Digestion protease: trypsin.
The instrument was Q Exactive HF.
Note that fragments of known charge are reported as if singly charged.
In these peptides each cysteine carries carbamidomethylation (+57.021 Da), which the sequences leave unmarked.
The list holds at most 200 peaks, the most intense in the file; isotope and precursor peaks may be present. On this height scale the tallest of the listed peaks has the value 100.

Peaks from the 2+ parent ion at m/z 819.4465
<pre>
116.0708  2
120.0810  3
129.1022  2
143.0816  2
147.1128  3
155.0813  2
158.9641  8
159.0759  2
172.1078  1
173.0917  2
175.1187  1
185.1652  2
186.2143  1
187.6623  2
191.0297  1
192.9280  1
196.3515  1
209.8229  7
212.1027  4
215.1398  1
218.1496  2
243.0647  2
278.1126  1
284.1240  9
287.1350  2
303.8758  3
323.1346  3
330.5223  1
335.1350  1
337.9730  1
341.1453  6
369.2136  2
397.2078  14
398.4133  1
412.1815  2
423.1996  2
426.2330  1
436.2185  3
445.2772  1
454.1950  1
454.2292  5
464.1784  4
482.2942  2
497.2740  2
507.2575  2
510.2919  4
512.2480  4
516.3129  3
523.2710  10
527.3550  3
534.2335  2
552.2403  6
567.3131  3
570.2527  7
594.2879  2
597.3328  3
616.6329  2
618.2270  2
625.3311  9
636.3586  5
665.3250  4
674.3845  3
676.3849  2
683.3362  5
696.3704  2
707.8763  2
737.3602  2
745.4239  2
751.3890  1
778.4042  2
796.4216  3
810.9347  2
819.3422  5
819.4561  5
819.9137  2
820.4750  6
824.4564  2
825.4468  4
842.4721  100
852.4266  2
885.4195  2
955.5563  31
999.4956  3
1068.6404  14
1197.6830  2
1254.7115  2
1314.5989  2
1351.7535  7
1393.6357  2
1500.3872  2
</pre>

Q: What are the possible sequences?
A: ASAGPGEIIPAGTANIAK
ID confidence: very strong

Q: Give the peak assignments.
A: 147.1128 = y1; 218.1496 = y2; 445.2772 = y4; 516.3129 = y5; 674.3845 = y7; 745.4239 = y8; 842.4721 = y9; 955.5563 = y10; 1068.6404 = y11; 1197.6830 = y12; 1254.7115 = y13; 1351.7535 = y14; 676.3849 = y14++; 159.0759 = b2; 287.1350 = b4; 570.2527 = b7; 683.3362 = b8; 796.4216 = b9; 129.1022 = y1-H2O; 824.4564 = y9-H2O; 825.4468 = y9-NH3; 212.1027 = b3-H2O; 423.1996 = b6-H2O; 552.2403 = b7-H2O; 665.3250 = b8-H2O; 778.4042 = b9-H2O; 810.9347 = precursor-NH3++; 155.0813 = internal GP; 173.0917 = internal TA; 284.1240 = internal PGE; 341.1453 = internal GPGE; 397.2078 = internal PGEI; 510.2919 = internal PGEII; 512.2480 = internal PAGTAN